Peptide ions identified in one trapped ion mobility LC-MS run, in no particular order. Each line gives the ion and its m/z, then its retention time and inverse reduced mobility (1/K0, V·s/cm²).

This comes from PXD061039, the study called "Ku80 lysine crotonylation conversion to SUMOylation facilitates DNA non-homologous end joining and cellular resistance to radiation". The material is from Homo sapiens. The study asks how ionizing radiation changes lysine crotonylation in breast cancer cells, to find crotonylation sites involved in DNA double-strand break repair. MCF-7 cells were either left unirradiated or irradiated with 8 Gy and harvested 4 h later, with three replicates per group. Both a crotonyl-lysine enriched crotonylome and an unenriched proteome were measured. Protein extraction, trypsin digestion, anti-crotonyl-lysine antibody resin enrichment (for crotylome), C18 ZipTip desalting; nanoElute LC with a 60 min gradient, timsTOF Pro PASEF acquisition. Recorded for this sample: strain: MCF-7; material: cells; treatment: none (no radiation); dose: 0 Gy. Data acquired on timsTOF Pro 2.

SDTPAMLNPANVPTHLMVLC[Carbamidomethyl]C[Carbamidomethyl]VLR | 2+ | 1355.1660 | 78.9 min | 1.341
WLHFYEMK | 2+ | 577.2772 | 36.4 min | 0.944
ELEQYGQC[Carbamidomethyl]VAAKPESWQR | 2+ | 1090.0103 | 27.8 min | 1.208
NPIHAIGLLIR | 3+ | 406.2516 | 44.1 min | 0.816
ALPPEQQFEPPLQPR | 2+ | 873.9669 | 43.4 min | 1.134
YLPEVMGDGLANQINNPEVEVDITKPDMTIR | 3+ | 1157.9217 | 74.4 min | 1.128
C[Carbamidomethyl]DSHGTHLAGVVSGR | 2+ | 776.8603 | 6.7 min | 1.038
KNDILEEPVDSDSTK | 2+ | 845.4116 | 17.3 min | 1.073
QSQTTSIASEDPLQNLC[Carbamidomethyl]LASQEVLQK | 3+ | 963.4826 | 76.3 min | 1.059
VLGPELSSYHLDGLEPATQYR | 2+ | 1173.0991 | 55.0 min | 1.258
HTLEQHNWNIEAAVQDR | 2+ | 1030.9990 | 27.0 min | 1.202
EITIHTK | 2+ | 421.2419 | 0.3 min | 0.789
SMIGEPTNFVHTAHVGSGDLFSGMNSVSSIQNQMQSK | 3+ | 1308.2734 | 63.8 min | 1.147
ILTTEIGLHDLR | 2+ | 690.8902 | 38.3 min | 1.057
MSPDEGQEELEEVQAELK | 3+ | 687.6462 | 57.3 min | 0.952
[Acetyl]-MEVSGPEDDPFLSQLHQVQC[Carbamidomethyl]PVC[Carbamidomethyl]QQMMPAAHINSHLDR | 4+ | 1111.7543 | 70.8 min | 1.051
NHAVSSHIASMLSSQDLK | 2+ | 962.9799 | 26.1 min | 1.201
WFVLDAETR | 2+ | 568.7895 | 49.1 min | 0.949
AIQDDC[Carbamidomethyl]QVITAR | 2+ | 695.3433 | 18.2 min | 0.979
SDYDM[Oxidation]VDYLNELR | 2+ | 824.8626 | 49.7 min | 1.064
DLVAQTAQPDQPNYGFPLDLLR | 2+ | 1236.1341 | 82.5 min | 1.295
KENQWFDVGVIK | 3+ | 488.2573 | 43.6 min | 0.772
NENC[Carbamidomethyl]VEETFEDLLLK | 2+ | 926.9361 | 79.1 min | 1.113
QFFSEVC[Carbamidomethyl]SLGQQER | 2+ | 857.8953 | 43.6 min | 1.089
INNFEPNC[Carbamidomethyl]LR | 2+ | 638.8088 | 23.3 min | 0.935
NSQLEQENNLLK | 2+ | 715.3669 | 22.3 min | 0.990
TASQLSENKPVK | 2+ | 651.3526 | 3.0 min | 0.952
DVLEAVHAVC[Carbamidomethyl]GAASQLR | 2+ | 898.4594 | 58.4 min | 1.146
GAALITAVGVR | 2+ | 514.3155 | 32.0 min | 0.893
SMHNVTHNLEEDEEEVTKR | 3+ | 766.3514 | 18.3 min | 1.013
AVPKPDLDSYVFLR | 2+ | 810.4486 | 52.3 min | 1.088
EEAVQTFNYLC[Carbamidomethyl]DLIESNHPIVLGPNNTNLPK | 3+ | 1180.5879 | 81.8 min | 1.134
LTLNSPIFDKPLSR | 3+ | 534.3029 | 46.4 min | 0.804
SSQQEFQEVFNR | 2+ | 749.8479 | 31.9 min | 1.014
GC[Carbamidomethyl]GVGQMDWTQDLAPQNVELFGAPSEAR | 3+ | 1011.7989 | 77.1 min | 1.037
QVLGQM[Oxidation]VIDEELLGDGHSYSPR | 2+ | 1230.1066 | 72.2 min | 1.343
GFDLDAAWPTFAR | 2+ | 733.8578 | 72.9 min | 1.013
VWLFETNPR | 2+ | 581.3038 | 46.5 min | 0.934
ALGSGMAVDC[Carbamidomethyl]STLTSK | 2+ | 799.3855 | 30.4 min | 1.063
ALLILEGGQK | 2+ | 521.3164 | 34.9 min | 0.871
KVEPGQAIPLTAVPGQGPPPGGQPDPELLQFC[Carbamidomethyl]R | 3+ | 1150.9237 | 64.0 min | 1.118
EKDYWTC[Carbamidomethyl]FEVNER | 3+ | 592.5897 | 37.8 min | 0.838
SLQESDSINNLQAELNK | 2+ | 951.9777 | 41.4 min | 1.156
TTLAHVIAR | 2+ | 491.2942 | 9.8 min | 0.875
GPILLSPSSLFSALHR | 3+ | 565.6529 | 76.1 min | 0.862